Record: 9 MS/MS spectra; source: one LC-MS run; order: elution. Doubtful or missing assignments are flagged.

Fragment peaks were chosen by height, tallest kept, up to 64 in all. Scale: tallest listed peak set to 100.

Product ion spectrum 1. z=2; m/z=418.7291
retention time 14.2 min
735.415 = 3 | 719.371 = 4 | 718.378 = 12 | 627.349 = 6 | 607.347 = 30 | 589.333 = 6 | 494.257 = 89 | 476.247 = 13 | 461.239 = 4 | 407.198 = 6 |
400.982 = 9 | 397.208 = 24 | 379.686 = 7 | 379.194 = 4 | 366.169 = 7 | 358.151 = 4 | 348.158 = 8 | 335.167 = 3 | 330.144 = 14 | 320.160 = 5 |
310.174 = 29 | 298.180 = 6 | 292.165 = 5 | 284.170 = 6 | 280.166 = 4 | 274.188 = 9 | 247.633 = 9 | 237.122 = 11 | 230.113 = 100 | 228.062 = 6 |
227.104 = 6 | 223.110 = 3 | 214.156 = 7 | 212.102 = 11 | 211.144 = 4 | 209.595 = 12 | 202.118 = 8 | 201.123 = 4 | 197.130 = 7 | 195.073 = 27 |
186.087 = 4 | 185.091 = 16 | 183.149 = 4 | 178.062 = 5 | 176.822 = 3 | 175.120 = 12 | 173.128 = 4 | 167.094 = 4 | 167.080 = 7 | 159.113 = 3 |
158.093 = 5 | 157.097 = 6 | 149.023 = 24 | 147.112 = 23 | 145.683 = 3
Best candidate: TQIPSYK
Chance of being right: 0.99
Also possible: none
Theoretical neutral mass: 835.4440 Da; Backbone bonds with an ion: 6 of 6; Protein's organism: Homo sapiens; Observed mass: 835.444 Da; Specificity: one end was not made by the enzyme
Fragment matches:
735.415 = 3 y6 | 719.371 = 4 ? | 718.378 = 12 y6-NH3 | 627.349 = 6 ? | 607.347 = 30 y5 | 589.333 = 6 y5-H2O | 494.257 = 89 y4 | 476.247 = 13 y4-H2O | 461.239 = 4 int(IPSY) | 407.198 = 6 ? |
400.982 = 9 ? | 397.208 = 24 y3 | 379.686 = 7 ? | 379.194 = 4 y3-H2O | 366.169 = 7 ? | 358.151 = 4 ? | 348.158 = 8 ? | 335.167 = 3 ? | 330.144 = 14 ? | 320.160 = 5 ? |
310.174 = 29 y2 | 298.180 = 6 ? | 292.165 = 5 y2-H2O | 284.170 = 6 ? | 280.166 = 4 ? | 274.188 = 9 ? | 247.633 = 9 y4(2+) | 237.122 = 11 ? | 230.113 = 100 b2 | 228.062 = 6 ? |
227.104 = 6 ? | 223.110 = 3 ? | 214.156 = 7 ? | 212.102 = 11 b2-H2O | 211.144 = 4 int(IP) | 209.595 = 12 ? | 202.118 = 8 a2 | 201.123 = 4 ? | 197.130 = 7 ? | 195.073 = 27 ? |
186.087 = 4 ? | 185.091 = 16 int(PS) | 183.149 = 4 int(IP-CO) | 178.062 = 5 ? | 176.822 = 3 ? | 175.120 = 12 ? | 173.128 = 4 ? | 167.094 = 4 ? | 167.080 = 7 int(PS-H2O) | 159.113 = 3 ? |
158.093 = 5 ? | 157.097 = 6 int(PS-CO) | 149.023 = 24 ? | 147.112 = 23 y1 | 145.683 = 3 ?

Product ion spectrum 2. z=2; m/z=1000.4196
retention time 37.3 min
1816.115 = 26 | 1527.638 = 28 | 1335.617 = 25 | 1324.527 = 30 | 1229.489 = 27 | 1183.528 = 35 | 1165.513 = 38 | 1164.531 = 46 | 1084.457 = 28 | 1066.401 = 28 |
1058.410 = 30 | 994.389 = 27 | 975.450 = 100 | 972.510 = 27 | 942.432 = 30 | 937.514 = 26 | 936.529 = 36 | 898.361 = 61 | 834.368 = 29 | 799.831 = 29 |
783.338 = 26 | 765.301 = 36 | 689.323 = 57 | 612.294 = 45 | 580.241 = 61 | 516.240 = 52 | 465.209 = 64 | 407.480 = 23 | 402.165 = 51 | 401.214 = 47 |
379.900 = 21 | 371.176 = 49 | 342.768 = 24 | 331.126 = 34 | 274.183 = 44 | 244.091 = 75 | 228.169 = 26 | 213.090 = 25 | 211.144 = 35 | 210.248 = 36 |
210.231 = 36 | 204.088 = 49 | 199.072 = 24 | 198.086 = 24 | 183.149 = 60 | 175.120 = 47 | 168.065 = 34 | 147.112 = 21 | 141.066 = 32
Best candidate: ASQDPLC[Carbamidomethyl]GLC[Carbamidomethyl]GNFN[Deamidated]GNM[Oxidation]K
Chance of being right: 0.90
Also possible: none
Theoretical neutral mass: 1998.8234 Da; Backbone bonds with an ion: 7 of 17; Protein's organism: Homo sapiens; Observed mass: 1998.825 Da
Fragment matches:
1816.115 = 26 ? | 1527.638 = 28 ? | 1335.617 = 25 ? | 1324.527 = 30 ? | 1229.489 = 27 ? | 1183.528 = 35 ? | 1165.513 = 38 ? | 1164.531 = 46 ? | 1084.457 = 28 b10-H2O | 1066.401 = 28 ? |
1058.410 = 30 y9 | 994.389 = 27 ? | 975.450 = 100 ? | 972.510 = 27 ? | 942.432 = 30 b9 | 937.514 = 26 ? | 936.529 = 36 ? | 898.361 = 61 y8 | 834.368 = 29 y8-CH4SO | 799.831 = 29 y14(2+) |
783.338 = 26 ? | 765.301 = 36 ? | 689.323 = 57 ? | 612.294 = 45 b6 | 580.241 = 61 y5 | 516.240 = 52 y5-CH4SO | 465.209 = 64 y4 | 407.480 = 23 ? | 402.165 = 51 b4 | 401.214 = 47 y4-CH4SO |
379.900 = 21 ? | 371.176 = 49 int(PLC[Carbamidomethyl]) | 342.768 = 24 ? | 331.126 = 34 int(SQD) | 274.183 = 44 ? | 244.091 = 75 ? | 228.169 = 26 ? | 213.090 = 25 ? | 211.144 = 35 ? | 210.248 = 36 ? |
210.231 = 36 ? | 204.088 = 49 ? | 199.072 = 24 ? | 198.086 = 24 ? | 183.149 = 60 ? | 175.120 = 47 ? | 168.065 = 34 ? | 147.112 = 21 y1 | 141.066 = 32 b2-H2O

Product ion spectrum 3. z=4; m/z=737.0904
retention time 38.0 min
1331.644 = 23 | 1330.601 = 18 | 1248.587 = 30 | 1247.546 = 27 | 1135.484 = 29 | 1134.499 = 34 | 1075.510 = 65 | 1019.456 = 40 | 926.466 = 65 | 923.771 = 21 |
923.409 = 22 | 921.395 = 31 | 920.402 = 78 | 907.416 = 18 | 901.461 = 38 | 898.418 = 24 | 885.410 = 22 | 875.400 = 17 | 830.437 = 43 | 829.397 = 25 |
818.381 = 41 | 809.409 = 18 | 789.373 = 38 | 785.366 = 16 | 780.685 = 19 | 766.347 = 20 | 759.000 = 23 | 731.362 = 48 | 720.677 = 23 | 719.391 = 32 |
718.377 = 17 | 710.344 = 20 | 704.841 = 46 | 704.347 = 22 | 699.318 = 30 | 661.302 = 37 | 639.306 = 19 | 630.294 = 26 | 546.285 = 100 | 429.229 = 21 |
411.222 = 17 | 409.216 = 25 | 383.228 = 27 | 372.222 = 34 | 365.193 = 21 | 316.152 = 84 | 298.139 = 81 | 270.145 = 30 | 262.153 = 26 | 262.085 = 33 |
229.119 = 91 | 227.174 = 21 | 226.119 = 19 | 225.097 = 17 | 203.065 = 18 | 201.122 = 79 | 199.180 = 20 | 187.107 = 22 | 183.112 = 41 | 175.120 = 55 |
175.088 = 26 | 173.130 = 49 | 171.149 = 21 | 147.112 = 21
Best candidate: IDSLLEN[Deamidated]DRQQTHM[Oxidation]LDVMQDHFSR
Chance of being right: 0.45
Also possible: IDSLLENDR[Deamidated]QQTHM[Oxidation]LDVMQDHFSR, probability 0.15; IDSLLENDRQ[Deamidated]QTHM[Oxidation]LDVMQDHFSR, probability 0.15; IDSLLENDRQQ[Deamidated]THM[Oxidation]LDVMQDHFSR, probability 0.15; something else, probability 0.10
Too few site-determining ions to place the modification firmly.
Protein's organism: Homo sapiens; Observed mass: 2944.332 Da
Fragment matches (top candidate):
1331.644 = 23 ? | 1330.601 = 18 ? | 1248.587 = 30 ? | 1247.546 = 27 ? | 1135.484 = 29 ? | 1134.499 = 34 y9 | 1075.510 = 65 ? | 1019.456 = 40 y8 | 926.466 = 65 ? | 923.771 = 21 ? |
923.409 = 22 ? | 921.395 = 31 ? | 920.402 = 78 y7 | 907.416 = 18 ? | 901.461 = 38 ? | 898.418 = 24 ? | 885.410 = 22 ? | 875.400 = 17 ? | 830.437 = 43 ? | 829.397 = 25 ? |
818.381 = 41 ? | 809.409 = 18 ? | 789.373 = 38 y6 | 785.366 = 16 ? | 780.685 = 19 ? | 766.347 = 20 y12(2+) | 759.000 = 23 y18(3+) | 731.362 = 48 ? | 720.677 = 23 ? | 719.391 = 32 ? |
718.377 = 17 ? | 710.344 = 20 ? | 704.841 = 46 ? | 704.347 = 22 ? | 699.318 = 30 b12-NH3(2+) | 661.302 = 37 y5 | 639.306 = 19 ? | 630.294 = 26 y15(3+) | 546.285 = 100 y4 | 429.229 = 21 b4 |
411.222 = 17 b4-H2O | 409.216 = 25 y3 | 383.228 = 27 ? | 372.222 = 34 ? | 365.193 = 21 ? | 316.152 = 84 b3 | 298.139 = 81 b3-H2O | 270.145 = 30 ? | 262.153 = 26 y2 | 262.085 = 33 ? |
229.119 = 91 b2 | 227.174 = 21 ? | 226.119 = 19 ? | 225.097 = 17 ? | 203.065 = 18 int(DS) | 201.122 = 79 a2 | 199.180 = 20 ? | 187.107 = 22 ? | 183.112 = 41 ? | 175.120 = 55 y1 |
175.088 = 26 ? | 173.130 = 49 ? | 171.149 = 21 ? | 147.112 = 21 ?

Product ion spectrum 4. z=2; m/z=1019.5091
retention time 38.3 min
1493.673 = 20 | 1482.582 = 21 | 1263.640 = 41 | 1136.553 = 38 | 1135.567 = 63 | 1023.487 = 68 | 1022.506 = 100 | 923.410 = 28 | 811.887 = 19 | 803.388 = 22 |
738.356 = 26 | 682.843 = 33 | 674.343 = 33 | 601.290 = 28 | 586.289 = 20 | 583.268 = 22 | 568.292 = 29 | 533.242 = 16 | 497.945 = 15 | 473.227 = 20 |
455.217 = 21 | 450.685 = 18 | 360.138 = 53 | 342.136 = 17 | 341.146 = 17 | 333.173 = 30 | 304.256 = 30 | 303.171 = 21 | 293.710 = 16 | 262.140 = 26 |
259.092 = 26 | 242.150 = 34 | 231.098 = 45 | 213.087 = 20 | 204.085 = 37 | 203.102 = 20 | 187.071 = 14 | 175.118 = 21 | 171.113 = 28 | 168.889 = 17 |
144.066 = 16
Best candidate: KQGGSQSSYVLQTEELVAN
Chance of being right: 0.90
Also possible: none
Theoretical neutral mass: 2037.0015 Da; Backbone bonds with an ion: 8 of 18; Protein's organism: Homo sapiens; Observed mass: 2037.004 Da; Specificity: one end was not made by the enzyme
Fragment matches:
1493.673 = 20 ? | 1482.582 = 21 ? | 1263.640 = 41 b12 | 1136.553 = 38 ? | 1135.567 = 63 b11 | 1023.487 = 68 ? | 1022.506 = 100 b10 | 923.410 = 28 b9 | 811.887 = 19 b15(2+) | 803.388 = 22 b15-NH3(2+) |
738.356 = 26 b14-H2O(2+) | 682.843 = 33 b13(2+) | 674.343 = 33 y6 | 601.290 = 28 ? | 586.289 = 20 b6 | 583.268 = 22 ? | 568.292 = 29 b11(2+) | 533.242 = 16 ? | 497.945 = 15 ? | 473.227 = 20 int(TEEL) |
455.217 = 21 ? | 450.685 = 18 ? | 360.138 = 53 ? | 342.136 = 17 ? | 341.146 = 17 ? | 333.173 = 30 ? | 304.256 = 30 ? | 303.171 = 21 y3 | 293.710 = 16 ? | 262.140 = 26 ? |
259.092 = 26 ? | 242.150 = 34 ? | 231.098 = 45 ? | 213.087 = 20 ? | 204.085 = 37 ? | 203.102 = 20 ? | 187.071 = 14 y2-NH3 | 175.118 = 21 ? | 171.113 = 28 ? | 168.889 = 17 ? |
144.066 = 16 ?

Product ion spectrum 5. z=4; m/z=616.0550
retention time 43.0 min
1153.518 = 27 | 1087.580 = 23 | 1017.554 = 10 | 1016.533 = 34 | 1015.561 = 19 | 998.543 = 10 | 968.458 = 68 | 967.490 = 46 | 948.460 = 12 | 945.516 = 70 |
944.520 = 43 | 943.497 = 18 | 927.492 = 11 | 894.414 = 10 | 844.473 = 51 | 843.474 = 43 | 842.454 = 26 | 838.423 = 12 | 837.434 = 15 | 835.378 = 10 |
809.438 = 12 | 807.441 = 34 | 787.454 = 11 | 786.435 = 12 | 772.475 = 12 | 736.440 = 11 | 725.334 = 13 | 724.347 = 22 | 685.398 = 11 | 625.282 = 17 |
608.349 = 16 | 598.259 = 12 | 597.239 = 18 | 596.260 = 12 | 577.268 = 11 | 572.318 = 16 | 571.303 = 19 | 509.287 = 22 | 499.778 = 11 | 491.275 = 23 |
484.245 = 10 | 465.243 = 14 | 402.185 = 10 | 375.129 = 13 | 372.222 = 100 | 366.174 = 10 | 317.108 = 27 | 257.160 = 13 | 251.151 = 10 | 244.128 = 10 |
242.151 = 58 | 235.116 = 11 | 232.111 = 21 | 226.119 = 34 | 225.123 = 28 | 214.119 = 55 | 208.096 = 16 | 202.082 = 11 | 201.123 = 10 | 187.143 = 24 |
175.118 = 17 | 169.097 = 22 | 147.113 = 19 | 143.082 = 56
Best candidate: LQC[Carbamidomethyl]VDLHVISN[Deamidated]DVC[Carbamidomethyl]AQVHPQK
Chance of being right: 0.65
Also possible: LQC[Carbamidomethyl]VDLHVISNDVC[Carbamidomethyl]AQVHPQK as its M+1 isotope, probability 0.20; something else, probability 0.15
Protein's organism: Homo sapiens; Observed mass: 2460.191 Da
Fragment matches (top candidate):
1153.518 = 27 ? | 1087.580 = 23 ? | 1017.554 = 10 ? | 1016.533 = 34 ? | 1015.561 = 19 ? | 998.543 = 10 ? | 968.458 = 68 b17-NH3(2+) | 967.490 = 46 y8 | 948.460 = 12 b8-NH3 | 945.516 = 70 ? |
944.520 = 43 ? | 943.497 = 18 ? | 927.492 = 11 ? | 894.414 = 10 ? | 844.473 = 51 ? | 843.474 = 43 ? | 842.454 = 26 ? | 838.423 = 12 ? | 837.434 = 15 ? | 835.378 = 10 ? |
809.438 = 12 ? | 807.441 = 34 y7 | 787.454 = 11 ? | 786.435 = 12 ? | 772.475 = 12 ? | 736.440 = 11 ? | 725.334 = 13 ? | 724.347 = 22 ? | 685.398 = 11 ? | 625.282 = 17 ? |
608.349 = 16 y5 | 598.259 = 12 b5-H2O | 597.239 = 18 ? | 596.260 = 12 ? | 577.268 = 11 ? | 572.318 = 16 ? | 571.303 = 19 ? | 509.287 = 22 y4 | 499.778 = 11 ? | 491.275 = 23 y4-H2O |
484.245 = 10 y8(2+) | 465.243 = 14 ? | 402.185 = 10 b3 | 375.129 = 13 ? | 372.222 = 100 y3 | 366.174 = 10 ? | 317.108 = 27 ? | 257.160 = 13 y2-H2O | 251.151 = 10 ? | 244.128 = 10 ? |
242.151 = 58 b2 | 235.116 = 11 ? | 232.111 = 21 ? | 226.119 = 34 ? | 225.123 = 28 b2-NH3 | 214.119 = 55 ? | 208.096 = 16 ? | 202.082 = 11 ? | 201.123 = 10 ? | 187.143 = 24 ? |
175.118 = 17 ? | 169.097 = 22 ? | 147.113 = 19 y1 | 143.082 = 56 ?

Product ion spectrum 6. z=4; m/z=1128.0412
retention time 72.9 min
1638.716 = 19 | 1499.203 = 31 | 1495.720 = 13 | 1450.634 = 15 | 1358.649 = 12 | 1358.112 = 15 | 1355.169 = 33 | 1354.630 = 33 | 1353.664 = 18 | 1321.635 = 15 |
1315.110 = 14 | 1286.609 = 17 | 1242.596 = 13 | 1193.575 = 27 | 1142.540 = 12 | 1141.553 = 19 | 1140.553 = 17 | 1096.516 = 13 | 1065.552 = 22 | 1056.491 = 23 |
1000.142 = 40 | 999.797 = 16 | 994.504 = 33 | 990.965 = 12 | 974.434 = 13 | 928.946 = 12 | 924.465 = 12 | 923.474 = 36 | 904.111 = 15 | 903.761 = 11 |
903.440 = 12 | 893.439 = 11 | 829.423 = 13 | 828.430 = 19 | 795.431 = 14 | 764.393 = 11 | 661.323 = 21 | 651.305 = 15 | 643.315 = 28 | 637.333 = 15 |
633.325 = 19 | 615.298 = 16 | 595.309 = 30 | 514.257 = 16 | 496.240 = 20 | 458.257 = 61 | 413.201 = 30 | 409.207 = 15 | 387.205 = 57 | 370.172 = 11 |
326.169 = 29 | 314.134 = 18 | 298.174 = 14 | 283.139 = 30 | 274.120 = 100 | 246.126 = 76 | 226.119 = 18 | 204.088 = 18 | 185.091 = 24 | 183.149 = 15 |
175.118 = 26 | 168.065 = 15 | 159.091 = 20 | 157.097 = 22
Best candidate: SPIDTFPTDPIKESSWPQGFGQLTQLGMEQHYE[Methyl]LGEYIR
Chance of being right: 0.35
Also possible: something else, probability 0.65
Observed mass: 4508.136 Da
Fragment matches:
1638.716 = 19 ? | 1499.203 = 31 ? | 1495.720 = 13 ? | 1450.634 = 15 ? | 1358.649 = 12 ? | 1358.112 = 15 ? | 1355.169 = 33 ? | 1354.630 = 33 y23(2+) | 1353.664 = 18 b36(3+) | 1321.635 = 15 y10 |
1315.110 = 14 ? | 1286.609 = 17 ? | 1242.596 = 13 ? | 1193.575 = 27 y9 | 1142.540 = 12 ? | 1141.553 = 19 ? | 1140.553 = 17 ? | 1096.516 = 13 ? | 1065.552 = 22 ? | 1056.491 = 23 ? |
1000.142 = 40 ? | 999.797 = 16 ? | 994.504 = 33 ? | 990.965 = 12 y16(2+) | 974.434 = 13 b9 | 928.946 = 12 ? | 924.465 = 12 ? | 923.474 = 36 ? | 904.111 = 15 ? | 903.761 = 11 ? |
903.440 = 12 y23(3+) | 893.439 = 11 ? | 829.423 = 13 ? | 828.430 = 19 ? | 795.431 = 14 ? | 764.393 = 11 ? | 661.323 = 21 b6 | 651.305 = 15 ? | 643.315 = 28 b6-H2O | 637.333 = 15 y5 |
633.325 = 19 a6 | 615.298 = 16 ? | 595.309 = 30 ? | 514.257 = 16 b5 | 496.240 = 20 b5-H2O | 458.257 = 61 int(IKES) | 413.201 = 30 b4 | 409.207 = 15 ? | 387.205 = 57 ? | 370.172 = 11 ? |
326.169 = 29 int(PID) | 314.134 = 18 int(PTD) | 298.174 = 14 b3 | 283.139 = 30 int(PQG) | 274.120 = 100 ? | 246.126 = 76 ? | 226.119 = 18 ? | 204.088 = 18 ? | 185.091 = 24 b2 | 183.149 = 15 ? |
175.118 = 26 y1 | 168.065 = 15 ? | 159.091 = 20 W immonium | 157.097 = 22 a2

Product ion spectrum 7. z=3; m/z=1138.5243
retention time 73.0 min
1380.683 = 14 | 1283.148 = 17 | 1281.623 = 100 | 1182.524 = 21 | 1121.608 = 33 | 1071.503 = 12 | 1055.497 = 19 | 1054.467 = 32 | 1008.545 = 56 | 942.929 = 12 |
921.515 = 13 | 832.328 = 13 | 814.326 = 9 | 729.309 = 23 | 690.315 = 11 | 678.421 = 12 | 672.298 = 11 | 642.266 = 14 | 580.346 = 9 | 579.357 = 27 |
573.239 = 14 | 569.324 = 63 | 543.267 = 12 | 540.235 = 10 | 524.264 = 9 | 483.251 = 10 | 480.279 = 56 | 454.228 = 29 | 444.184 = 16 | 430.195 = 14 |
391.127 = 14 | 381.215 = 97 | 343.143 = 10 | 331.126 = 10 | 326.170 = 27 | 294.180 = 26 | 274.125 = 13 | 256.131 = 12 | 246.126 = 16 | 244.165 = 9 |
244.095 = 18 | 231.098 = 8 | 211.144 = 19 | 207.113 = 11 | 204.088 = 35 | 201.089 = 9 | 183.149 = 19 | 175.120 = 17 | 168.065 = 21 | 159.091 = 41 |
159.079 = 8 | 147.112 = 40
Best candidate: VSSWTEC[Carbamidomethyl]PPTWC[Carbamidomethyl]SPLDQVC[Carbamidomethyl]ISNEVVVSFK as its M+2 isotope
Chance of being right: 0.85
Also possible: something else, probability 0.15
Theoretical neutral mass: 3410.5621 Da; Backbone bonds with an ion: 11 of 28; Protein's organism: Homo sapiens; Observed mass: 3412.551 Da (M+2 peak)
Fragment matches:
1380.683 = 14 ? | 1283.148 = 17 ? | 1281.623 = 100 y22(2+) | 1182.524 = 21 ? | 1121.608 = 33 y10 | 1071.503 = 12 ? | 1055.497 = 19 ? | 1054.467 = 32 ? | 1008.545 = 56 y9 | 942.929 = 12 ? |
921.515 = 13 y8 | 832.328 = 13 b7-H2O | 814.326 = 9 ? | 729.309 = 23 int(PPTWC[Carbamidomethyl]S) | 690.315 = 11 b6 | 678.421 = 12 y6 | 672.298 = 11 b6-H2O | 642.266 = 14 ? | 580.346 = 9 ? | 579.357 = 27 y5 |
573.239 = 14 ? | 569.324 = 63 ? | 543.267 = 12 b5-H2O | 540.235 = 10 ? | 524.264 = 9 ? | 483.251 = 10 ? | 480.279 = 56 y4 | 454.228 = 29 int(PLDQ) | 444.184 = 16 ? | 430.195 = 14 int(SNEV) |
391.127 = 14 int(TEC[Carbamidomethyl]) | 381.215 = 97 y3 | 343.143 = 10 ? | 331.126 = 10 int(SNE) | 326.170 = 27 int(PLD) | 294.180 = 26 y2 | 274.125 = 13 int(C[Carbamidomethyl]I) | 256.131 = 12 b3-H2O | 246.126 = 16 int(C[Carbamidomethyl]I-CO) | 244.165 = 9 ? |
244.095 = 18 int(DQ) | 231.098 = 8 int(TE) | 211.144 = 19 int(PL) | 207.113 = 11 ? | 204.088 = 35 ? | 201.089 = 9 ? | 183.149 = 19 int(PL-CO) | 175.120 = 17 ? | 168.065 = 21 ? | 159.091 = 41 W immonium |
159.079 = 8 ? | 147.112 = 40 y1

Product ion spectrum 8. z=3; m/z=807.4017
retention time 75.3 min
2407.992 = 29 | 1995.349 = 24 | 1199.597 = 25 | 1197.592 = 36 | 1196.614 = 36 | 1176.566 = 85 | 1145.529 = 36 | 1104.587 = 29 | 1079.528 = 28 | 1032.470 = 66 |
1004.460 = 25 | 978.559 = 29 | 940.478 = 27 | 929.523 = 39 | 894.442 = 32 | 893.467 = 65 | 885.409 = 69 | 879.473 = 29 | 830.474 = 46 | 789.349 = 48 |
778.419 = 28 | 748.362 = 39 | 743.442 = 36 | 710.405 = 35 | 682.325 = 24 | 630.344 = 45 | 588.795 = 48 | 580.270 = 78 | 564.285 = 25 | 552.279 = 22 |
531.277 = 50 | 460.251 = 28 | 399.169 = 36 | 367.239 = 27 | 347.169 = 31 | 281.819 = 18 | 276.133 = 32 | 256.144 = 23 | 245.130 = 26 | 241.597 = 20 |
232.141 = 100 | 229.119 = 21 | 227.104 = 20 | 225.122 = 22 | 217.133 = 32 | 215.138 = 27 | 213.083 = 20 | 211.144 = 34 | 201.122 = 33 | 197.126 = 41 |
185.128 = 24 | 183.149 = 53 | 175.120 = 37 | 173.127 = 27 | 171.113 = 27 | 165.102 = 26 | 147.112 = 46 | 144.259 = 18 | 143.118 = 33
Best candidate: MHITLC[Propionamide]DFIVPWDTLSTTQK
Chance of being right: 0.35
Also possible: something else, probability 0.65
Observed mass: 2419.183 Da
Fragment matches:
2407.992 = 29 ? | 1995.349 = 24 ? | 1199.597 = 25 ? | 1197.592 = 36 ? | 1196.614 = 36 ? | 1176.566 = 85 y10 | 1145.529 = 36 b9 | 1104.587 = 29 ? | 1079.528 = 28 y9 | 1032.470 = 66 b8 |
1004.460 = 25 a8 | 978.559 = 29 ? | 940.478 = 27 ? | 929.523 = 39 ? | 894.442 = 32 ? | 893.467 = 65 y8 | 885.409 = 69 b7 | 879.473 = 29 ? | 830.474 = 46 ? | 789.349 = 48 ? |
778.419 = 28 y7 | 748.362 = 39 ? | 743.442 = 36 ? | 710.405 = 35 ? | 682.325 = 24 ? | 630.344 = 45 ? | 588.795 = 48 y10(2+) | 580.270 = 78 ? | 564.285 = 25 y5 | 552.279 = 22 ? |
531.277 = 50 y9-H2O(2+) | 460.251 = 28 ? | 399.169 = 36 ? | 367.239 = 27 ? | 347.169 = 31 ? | 281.819 = 18 ? | 276.133 = 32 ? | 256.144 = 23 ? | 245.130 = 26 ? | 241.597 = 20 ? |
232.141 = 100 ? | 229.119 = 21 ? | 227.104 = 20 ? | 225.122 = 22 ? | 217.133 = 32 ? | 215.138 = 27 ? | 213.083 = 20 ? | 211.144 = 34 ? | 201.122 = 33 ? | 197.126 = 41 ? |
185.128 = 24 ? | 183.149 = 53 ? | 175.120 = 37 ? | 173.127 = 27 ? | 171.113 = 27 ? | 165.102 = 26 ? | 147.112 = 46 y1 | 144.259 = 18 ? | 143.118 = 33 ?

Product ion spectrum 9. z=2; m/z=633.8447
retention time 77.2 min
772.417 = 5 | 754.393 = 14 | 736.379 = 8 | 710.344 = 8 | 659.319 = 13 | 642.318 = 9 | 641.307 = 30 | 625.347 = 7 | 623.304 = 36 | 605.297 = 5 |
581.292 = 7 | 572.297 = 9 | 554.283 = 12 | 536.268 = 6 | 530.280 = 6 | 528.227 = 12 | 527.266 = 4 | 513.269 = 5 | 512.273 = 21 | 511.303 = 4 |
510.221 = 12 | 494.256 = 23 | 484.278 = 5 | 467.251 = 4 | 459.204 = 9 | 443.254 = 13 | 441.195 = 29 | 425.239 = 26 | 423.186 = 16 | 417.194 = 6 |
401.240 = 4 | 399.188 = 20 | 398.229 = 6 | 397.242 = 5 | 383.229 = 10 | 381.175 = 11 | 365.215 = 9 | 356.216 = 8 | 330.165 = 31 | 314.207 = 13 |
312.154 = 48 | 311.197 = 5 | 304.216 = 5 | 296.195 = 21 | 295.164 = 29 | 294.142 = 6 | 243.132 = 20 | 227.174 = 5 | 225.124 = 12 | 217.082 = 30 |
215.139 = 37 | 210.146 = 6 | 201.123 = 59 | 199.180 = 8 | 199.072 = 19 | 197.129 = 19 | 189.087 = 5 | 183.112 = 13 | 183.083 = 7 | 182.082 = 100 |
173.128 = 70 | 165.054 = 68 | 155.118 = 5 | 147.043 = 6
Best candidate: ELSELSLLSLY
Chance of being right: 0.99
Also possible: none
Theoretical neutral mass: 1265.6755 Da; Backbone bonds with an ion: 8 of 10; Protein's organism: Homo sapiens; Observed mass: 1265.675 Da; Specificity: one end was not made by the enzyme
Fragment matches:
772.417 = 5 b7 | 754.393 = 14 b7-H2O | 736.379 = 8 ? | 710.344 = 8 ? | 659.319 = 13 b6 | 642.318 = 9 ? | 641.307 = 30 b6-H2O | 625.347 = 7 ? | 623.304 = 36 ? | 605.297 = 5 ? |
581.292 = 7 ? | 572.297 = 9 b5 | 554.283 = 12 b5-H2O | 536.268 = 6 ? | 530.280 = 6 ? | 528.227 = 12 ? | 527.266 = 4 ? | 513.269 = 5 ? | 512.273 = 21 ? | 511.303 = 4 ? |
510.221 = 12 ? | 494.256 = 23 ? | 484.278 = 5 ? | 467.251 = 4 ? | 459.204 = 9 b4 | 443.254 = 13 ? | 441.195 = 29 b4-H2O | 425.239 = 26 ? | 423.186 = 16 ? | 417.194 = 6 int(SELS) |
401.240 = 4 int(SLLS) | 399.188 = 20 ? | 398.229 = 6 ? | 397.242 = 5 ? | 383.229 = 10 ? | 381.175 = 11 ? | 365.215 = 9 ? | 356.216 = 8 ? | 330.165 = 31 b3 | 314.207 = 13 int(LSL) |
312.154 = 48 b3-H2O | 311.197 = 5 ? | 304.216 = 5 ? | 296.195 = 21 int(LSL-H2O) | 295.164 = 29 y2 | 294.142 = 6 ? | 243.132 = 20 b2 | 227.174 = 5 ? | 225.124 = 12 b2-H2O | 217.082 = 30 ? |
215.139 = 37 a2 | 210.146 = 6 ? | 201.123 = 59 ? | 199.180 = 8 ? | 199.072 = 19 ? | 197.129 = 19 ? | 189.087 = 5 ? | 183.112 = 13 ? | 183.083 = 7 ? | 182.082 = 100 y1 |
173.128 = 70 ? | 165.054 = 68 ? | 155.118 = 5 ? | 147.043 = 6 ?

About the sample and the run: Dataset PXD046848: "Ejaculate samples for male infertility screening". Species of origin: Homo sapiens. The sample: material: seminal plasma; clinical group: healthy normozoospermic fertile. Proteins were subjected to digestion with trypsin. Spectra from Q Exactive HF.